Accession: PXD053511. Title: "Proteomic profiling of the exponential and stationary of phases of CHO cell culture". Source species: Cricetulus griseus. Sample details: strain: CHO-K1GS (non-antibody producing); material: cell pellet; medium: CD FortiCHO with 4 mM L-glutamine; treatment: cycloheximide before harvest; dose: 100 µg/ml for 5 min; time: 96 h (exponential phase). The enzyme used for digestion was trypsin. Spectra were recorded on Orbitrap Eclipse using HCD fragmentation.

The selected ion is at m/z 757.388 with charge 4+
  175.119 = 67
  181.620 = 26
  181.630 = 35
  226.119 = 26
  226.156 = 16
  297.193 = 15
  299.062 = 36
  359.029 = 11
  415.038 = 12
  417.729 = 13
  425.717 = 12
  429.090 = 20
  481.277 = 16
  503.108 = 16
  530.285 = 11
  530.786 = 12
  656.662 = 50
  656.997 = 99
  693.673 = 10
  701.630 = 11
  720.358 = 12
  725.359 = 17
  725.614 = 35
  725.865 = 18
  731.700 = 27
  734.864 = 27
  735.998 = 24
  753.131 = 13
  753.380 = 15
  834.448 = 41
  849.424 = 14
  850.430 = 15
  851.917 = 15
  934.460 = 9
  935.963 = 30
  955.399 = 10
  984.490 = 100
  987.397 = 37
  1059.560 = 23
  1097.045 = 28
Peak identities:
ion	m/z
y1 +R	175.119
y6	753.380
y7 +P	850.430
y7^2	425.717
y12^2	734.864
y14^2 +PH	851.917
y16^2 +PA	935.963
y17^2 +P	984.490
y17^3	656.662
y19^2 +PQ	1097.045
y19^3	731.700
y22^3 +PQQ	849.424
y25^3 +PSA	934.460
y26^4 +P	725.359
b2 +KP	226.156
b5 +PSA	481.277
b8 +PQQ	834.448
b8^2	417.729
b10 +PQ	1059.560
b10^2	530.285
p-NH3^4	753.131
internal-PQ	226.119
b10^2+i	530.786
y17^3+i	656.997
y26^4+i	725.614
y26^4+2i	725.865
Matches:
* KPPSAPQQPQPPAPHPQQQHPQNQAHR (prob. 0.90)
Formula: C131H200N46O38
Monoisotopic mass: 3025.5132 Da
Bond coverage: 11 of 26
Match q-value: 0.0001
Source protein: Cytoskeleton-associated protein 4 isoform X2 (Ckap4, A0A9J7F639)
Location: 35-61
Organism: Cricetulus griseus
Neutral mass: 3025.523 Da
Residues whose order the peaks leave open: P3-A5, P6-Q8, P9-Q10, P12-A13, P14-H15, P16-H20, Q22-H26